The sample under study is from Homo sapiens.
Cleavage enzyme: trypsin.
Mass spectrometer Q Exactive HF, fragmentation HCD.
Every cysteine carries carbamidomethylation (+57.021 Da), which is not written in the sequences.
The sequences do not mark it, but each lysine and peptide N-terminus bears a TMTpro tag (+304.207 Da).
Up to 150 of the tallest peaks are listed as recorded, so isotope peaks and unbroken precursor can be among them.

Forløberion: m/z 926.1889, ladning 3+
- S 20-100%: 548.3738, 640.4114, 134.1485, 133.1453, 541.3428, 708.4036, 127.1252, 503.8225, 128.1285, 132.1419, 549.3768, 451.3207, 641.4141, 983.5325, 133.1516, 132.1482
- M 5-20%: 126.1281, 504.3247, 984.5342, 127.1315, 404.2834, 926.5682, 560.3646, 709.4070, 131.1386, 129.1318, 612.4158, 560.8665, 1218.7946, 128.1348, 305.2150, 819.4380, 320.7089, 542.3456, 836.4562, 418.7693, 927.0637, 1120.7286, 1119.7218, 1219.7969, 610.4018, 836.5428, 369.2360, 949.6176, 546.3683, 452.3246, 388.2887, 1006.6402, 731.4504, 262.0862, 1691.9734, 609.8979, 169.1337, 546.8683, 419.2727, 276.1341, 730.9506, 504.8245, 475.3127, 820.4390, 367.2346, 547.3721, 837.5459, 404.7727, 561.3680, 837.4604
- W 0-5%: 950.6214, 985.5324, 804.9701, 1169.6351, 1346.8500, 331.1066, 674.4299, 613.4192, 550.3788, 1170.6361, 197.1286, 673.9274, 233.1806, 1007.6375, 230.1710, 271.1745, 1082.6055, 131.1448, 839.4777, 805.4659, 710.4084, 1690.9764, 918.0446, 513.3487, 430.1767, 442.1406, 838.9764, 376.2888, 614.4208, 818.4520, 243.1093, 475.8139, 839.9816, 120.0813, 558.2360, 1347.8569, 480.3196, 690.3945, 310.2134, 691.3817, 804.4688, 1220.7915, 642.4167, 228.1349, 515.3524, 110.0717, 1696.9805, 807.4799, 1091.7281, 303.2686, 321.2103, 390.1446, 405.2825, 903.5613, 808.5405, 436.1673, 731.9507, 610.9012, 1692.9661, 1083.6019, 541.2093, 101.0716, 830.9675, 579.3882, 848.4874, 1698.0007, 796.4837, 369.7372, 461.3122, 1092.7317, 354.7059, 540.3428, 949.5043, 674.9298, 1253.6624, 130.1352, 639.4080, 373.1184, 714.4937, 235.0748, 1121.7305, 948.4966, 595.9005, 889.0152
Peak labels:
451.3207  y1
548.3738  y2
708.4036  y3
354.7059  y3^2
836.4562  y4
983.5325  y5
1082.6055  y6
1169.6351  y7
404.2834  b1
541.3428  b2
271.1745  b2^2
640.4114  b3
320.7089  b3^2
369.2360  b4^2
418.7693  b5^2
949.6176  b6
475.3127  b6^2
1006.6402  b7
503.8225  b7^2
1119.7218  b8
560.3646  b8^2
1218.7946  b9
609.8979  b9^2
1346.8500  b10
673.9274  b10^2
730.9506  b11^2
804.4688  b12^2
690.3945  y3-H2O
691.3817  y3-NH3
818.4520  y4-H2O
819.4380  y4-NH3
838.9764  b13-H2O^2
376.2888  a1
513.3487  a2
612.4158  a3
1091.7281  a8
169.1337  VP-CO internal
197.1286  VP internal
228.1349  VQ internal
235.0748  M[Oxidation]S internal
243.1093  QN internal
262.0862  NM[Oxidation] internal
276.1341  FQ internal
310.2134  PVL internal
367.2346  PVLG internal
390.1446  QNM[Oxidation] internal
436.1673  FQC internal
480.3196  PVLGL internal
579.3882  PVLGLV internal
101.0716  imm(Q)
110.0717  imm(H)
120.0813  imm(F)
305.2150  intact tag
126.1281  tag reporter
127.1252  tag reporter
127.1315  tag reporter
128.1285  tag reporter
128.1348  tag reporter
129.1318  tag reporter
130.1352  tag reporter
131.1386  tag reporter
131.1448  tag reporter
132.1419  tag reporter
132.1482  tag reporter
133.1453  tag reporter
133.1516  tag reporter
134.1485  tag reporter
321.2103  b3^2 M+1
369.7372  b4^2 M+1
405.2825  b1 M+1
419.2727  b5^2 M+1
452.3246  y1 M+1
475.8139  b6^2 M+1
504.3247  b7^2 M+1
504.8245  b7^2 M+2
542.3456  b2 M+1
549.3768  y2 M+1
550.3788  y2 M+2
560.8665  b8^2 M+1
561.3680  b8^2 M+2
610.4018  b9^2 M+1
610.9012  b9^2 M+2
613.4192  a3 M+1
614.4208  a3 M+2
641.4141  b3 M+1
642.4167  b3 M+2
674.4299  b10^2 M+1
674.9298  b10^2 M+2
709.4070  y3 M+1
710.4084  y3 M+2
731.4504  b11^2 M+1
731.9507  b11^2 M+2
804.9701  b12^2 M+1
805.4659  b12^2 M+2
820.4390  y4-NH3 M+1
837.4604  y4 M+1
839.4777  b13-H2O^2 M+1
839.9816  b13-H2O^2 M+2
950.6214  b6 M+1
984.5342  y5 M+1
985.5324  y5 M+2
1007.6375  b7 M+1
1083.6019  y6 M+1
1092.7317  a8 M+1
1120.7286  b8 M+1
1121.7305  b8 M+2
1170.6361  y7 M+1
1219.7969  b9 M+1
1220.7915  b9 M+2
1347.8569  b10 M+1
What it could be: {"VHVPVLGLVQNM[Oxidation]SVFQCPK": "99%"}
Elemental formula: C113[13C]14H208N28[15N]4O32S2; Precursor error: +0.9 ppm; Matched intensity: 88%; Cleavages seen: 18 of 18; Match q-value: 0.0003; Neutral mass: 2775.545 Da; Order not fixed by the main ion series: none